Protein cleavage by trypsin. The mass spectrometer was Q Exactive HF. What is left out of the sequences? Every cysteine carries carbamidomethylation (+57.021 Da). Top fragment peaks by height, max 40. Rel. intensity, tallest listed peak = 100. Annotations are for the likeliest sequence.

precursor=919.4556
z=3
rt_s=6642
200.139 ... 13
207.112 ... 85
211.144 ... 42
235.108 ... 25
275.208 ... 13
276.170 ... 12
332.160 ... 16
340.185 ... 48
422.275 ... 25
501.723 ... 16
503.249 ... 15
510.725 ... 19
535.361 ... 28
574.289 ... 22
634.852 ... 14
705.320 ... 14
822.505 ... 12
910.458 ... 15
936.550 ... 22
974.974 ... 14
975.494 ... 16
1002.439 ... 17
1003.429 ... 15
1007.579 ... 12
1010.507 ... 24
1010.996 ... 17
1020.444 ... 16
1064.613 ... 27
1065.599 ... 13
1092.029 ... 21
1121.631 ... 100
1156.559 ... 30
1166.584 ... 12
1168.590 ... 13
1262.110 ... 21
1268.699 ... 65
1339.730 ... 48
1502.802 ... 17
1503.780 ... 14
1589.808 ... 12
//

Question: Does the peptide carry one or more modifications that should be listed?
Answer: No, there is none to report.

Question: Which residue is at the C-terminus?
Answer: Lysine (K)

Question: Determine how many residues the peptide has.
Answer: Residue count: 25.

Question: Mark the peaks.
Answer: 275.208 -> y2, 422.275 -> y3, 535.361 -> y4, 822.505 -> y7, 936.550 -> y8, 1007.579 -> y9, 1064.613 -> y10, 1121.631 -> y11, 1268.699 -> y12, 634.852 -> y12(2+), 1339.730 -> y13, 1502.802 -> y14, 1589.808 -> y15, 974.974 -> y18(2+), 1010.507 -> y19(2+), 1092.029 -> y20(2+), 1156.559 -> y21(2+), 235.108 -> b2, 332.160 -> b3, 574.289 -> b5, 207.112 -> a2, 211.144 -> internal PI, 276.170 -> internal FK, 340.185 -> internal PIE, 503.249 -> internal PIEY

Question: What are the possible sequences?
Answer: SFPIEYAMNNSYAFGGANSSIIFKK
Posterior probability: 0.99